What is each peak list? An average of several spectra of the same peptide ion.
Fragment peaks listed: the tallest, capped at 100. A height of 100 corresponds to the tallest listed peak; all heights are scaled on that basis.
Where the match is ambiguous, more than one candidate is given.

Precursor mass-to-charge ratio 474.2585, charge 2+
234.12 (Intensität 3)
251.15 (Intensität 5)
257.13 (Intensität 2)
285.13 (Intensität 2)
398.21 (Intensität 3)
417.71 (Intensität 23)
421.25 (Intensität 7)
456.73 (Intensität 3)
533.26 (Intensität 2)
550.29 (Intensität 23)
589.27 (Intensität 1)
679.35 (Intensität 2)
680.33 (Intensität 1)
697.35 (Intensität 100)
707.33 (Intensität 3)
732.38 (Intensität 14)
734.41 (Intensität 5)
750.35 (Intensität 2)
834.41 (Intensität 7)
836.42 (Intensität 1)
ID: LHFEVFR 0.99
Modifications: none | Molecular formula: C46H66N12O10 | Calculated monoisotopic mass: 946.5025 Da | Order not shown by the fragments: V5-R7
Fragment assignments: 251.15 is b2+; 257.13 is int HF-CO; 285.13 is int HF; 398.21 is b3+; 417.71 is y6++; 421.25 is y3+; 533.26 is y4-NH3+; 550.29 is y4+; 679.35 is y5-H2O+; 680.33 is y5-NH3+; 697.35 is y5+; 834.41 is y6+

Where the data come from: Species: Zea mays. Spectra were acquired by CID fragmentation.